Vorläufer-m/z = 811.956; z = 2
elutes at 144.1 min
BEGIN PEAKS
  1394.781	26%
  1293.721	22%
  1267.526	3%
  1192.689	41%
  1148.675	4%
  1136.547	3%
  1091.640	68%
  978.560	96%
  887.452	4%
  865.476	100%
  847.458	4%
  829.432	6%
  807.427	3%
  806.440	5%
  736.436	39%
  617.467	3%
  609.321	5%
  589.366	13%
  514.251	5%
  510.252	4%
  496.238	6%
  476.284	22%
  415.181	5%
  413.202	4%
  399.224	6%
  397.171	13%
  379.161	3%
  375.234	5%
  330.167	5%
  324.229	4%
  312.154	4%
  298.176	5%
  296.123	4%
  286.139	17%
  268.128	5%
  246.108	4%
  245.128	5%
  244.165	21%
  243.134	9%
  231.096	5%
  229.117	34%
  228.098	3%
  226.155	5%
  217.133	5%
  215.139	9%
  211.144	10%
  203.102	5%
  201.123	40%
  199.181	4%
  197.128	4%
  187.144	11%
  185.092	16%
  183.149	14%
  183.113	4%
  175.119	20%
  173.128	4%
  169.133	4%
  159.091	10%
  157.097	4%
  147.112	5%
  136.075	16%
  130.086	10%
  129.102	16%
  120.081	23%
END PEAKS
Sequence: VETTTLIEFITTVR - high, 99%
Modifications: none
Formula: C73H123N17O24
Explained intensity: 71%
Backbone bonds with an ion: 11 of 13
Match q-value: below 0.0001
Measured neutral mass: 1621.897 Da
Order taken from the database: V1-E2, T12-V13
Labelled peaks: {"y1": 175.12, "y3": 375.23, "y4": 476.28, "y5": 589.37, "y6": 736.44, "y7": 865.48, "y8": 978.56, "y9": 1091.64, "y10": 1192.69, "y11": 1293.72, "y12": 1394.78, "b2": 229.12, "b3": 330.17, "y7-H2O": 847.46, "b3-H2O": 312.15, "b4-H2O": 413.20, "b5-H2O": 514.25, "a2": 201.12, "internal-TT-H2O": 185.09, "internal-TL-CO": 187.14, "internal-TL-H2O": 197.13, "internal-TT": 203.10, "internal-TL": 215.14, "internal-ET": 231.10, "internal-IE": 243.13, "immonium F": 120.08}

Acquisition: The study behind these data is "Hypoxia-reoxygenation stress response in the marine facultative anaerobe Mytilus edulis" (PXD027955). Sample origin: Mytilus edulis. Recorded for this sample: material: digestive gland mitochondria; extract: phosphoprotein enrichment; treatment: hypoxia-reoxygenation (10 min anoxia, 15 min reoxygenation). The proteins underwent trypsin digestion. Analysis was carried out on Q Exactive.